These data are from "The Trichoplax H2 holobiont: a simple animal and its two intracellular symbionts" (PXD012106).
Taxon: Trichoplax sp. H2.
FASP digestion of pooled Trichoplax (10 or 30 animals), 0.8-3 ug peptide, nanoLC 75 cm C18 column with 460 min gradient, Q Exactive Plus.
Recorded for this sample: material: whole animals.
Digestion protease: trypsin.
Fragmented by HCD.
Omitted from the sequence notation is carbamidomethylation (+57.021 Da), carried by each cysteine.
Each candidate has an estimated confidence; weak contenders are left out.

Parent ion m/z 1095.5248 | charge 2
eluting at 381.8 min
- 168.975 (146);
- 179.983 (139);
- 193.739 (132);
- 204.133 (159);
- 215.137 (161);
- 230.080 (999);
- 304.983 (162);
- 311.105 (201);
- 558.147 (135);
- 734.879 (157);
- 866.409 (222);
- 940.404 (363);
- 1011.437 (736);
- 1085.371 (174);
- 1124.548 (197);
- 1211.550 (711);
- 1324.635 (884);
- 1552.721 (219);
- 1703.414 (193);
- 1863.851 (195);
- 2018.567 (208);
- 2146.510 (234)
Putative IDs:
#1 YM[Oxidation]GSLANILSIATQDYNDGK (high, 90%)
Modifications: oxidation on M2
Chemical formula: C94H148N24O34S
Monoisotopic mass: 2189.0310 Da
Precursor mass error: +1.8 ppm
Share of listed intensity explained: 49%
Cleavages seen: 6 of 19
Protein match: Metallo-beta-lactamase domain-containing protein (TRIADDRAFT_37642, B3RTI2)
Order not shown by the fragments: Y1-M2, G3-I8, S10-I11, T13-D18, G19-K20
Explained peaks: y12 (1324.635), y9 (1011.437), y11 (1211.550), y8 (940.404), b8 (866.409), b2 (311.105), y2 (204.133)